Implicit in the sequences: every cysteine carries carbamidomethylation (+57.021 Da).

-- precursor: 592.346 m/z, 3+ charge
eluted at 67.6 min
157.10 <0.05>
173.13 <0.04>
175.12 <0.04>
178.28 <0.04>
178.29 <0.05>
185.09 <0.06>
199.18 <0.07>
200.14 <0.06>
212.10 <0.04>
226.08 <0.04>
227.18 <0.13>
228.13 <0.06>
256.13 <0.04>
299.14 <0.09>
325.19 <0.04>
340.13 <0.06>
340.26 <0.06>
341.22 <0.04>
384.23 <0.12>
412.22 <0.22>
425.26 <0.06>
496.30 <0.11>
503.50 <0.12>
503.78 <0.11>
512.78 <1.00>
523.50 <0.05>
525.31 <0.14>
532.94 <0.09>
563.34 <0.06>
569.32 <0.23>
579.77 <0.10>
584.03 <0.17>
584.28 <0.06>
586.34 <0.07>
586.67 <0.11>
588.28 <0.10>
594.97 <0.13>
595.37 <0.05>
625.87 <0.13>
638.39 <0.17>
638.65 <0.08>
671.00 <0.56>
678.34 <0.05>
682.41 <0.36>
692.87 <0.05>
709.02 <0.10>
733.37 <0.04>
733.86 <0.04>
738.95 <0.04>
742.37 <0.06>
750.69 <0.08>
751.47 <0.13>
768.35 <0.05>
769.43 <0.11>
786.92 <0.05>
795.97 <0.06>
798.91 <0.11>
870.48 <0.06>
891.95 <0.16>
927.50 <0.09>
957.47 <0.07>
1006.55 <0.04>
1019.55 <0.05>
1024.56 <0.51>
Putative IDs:
1) SPNILLIPGTSSVAHLR	almost certain
PTMs: none
Elemental formula: C79H135N23O23
Intensity explained: 65%
Bonds covered: 15 of 16
Neutral mass: 1774.016 Da
Order not shown by the fragments: H15-L16
Peak identities:
- y1, 175.12
- y3, 425.26
- y4, 496.30
- y5, 595.37
- y6, 682.41
- y7, 769.43
- y8, 870.48
- y9, 927.50
- y10, 1024.56
- y10^2, 512.78
- y11^2, 569.32
- y12^2, 625.87
- y14^2, 738.95
- y15^2, 795.97
- y16^3, 563.34
- b2, 185.09
- b3, 299.14
- b4, 412.22
- b5, 525.31
- b6, 638.39
- b7, 751.47
- y10-H2O, 1006.55
- y10-H2O^2, 503.78
- a2, 157.10
- a4, 384.23
- p-H2O^3, 586.34
- p-NH3^3, 586.67
- internal-IL-CO, 199.18
- internal-NI-CO, 200.14
- internal-PN, 212.10
- internal-IL, 227.18
- internal-NI, 228.13
- internal-PGT, 256.13
- internal-PNI, 325.19
- internal-ILL, 340.26
- internal-NIL, 341.22

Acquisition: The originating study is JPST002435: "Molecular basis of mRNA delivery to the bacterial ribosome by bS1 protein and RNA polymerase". The sample comes from Escherichia coli. Digested with trypsin. Acquired on Orbitrap Fusion Lumos with HCD.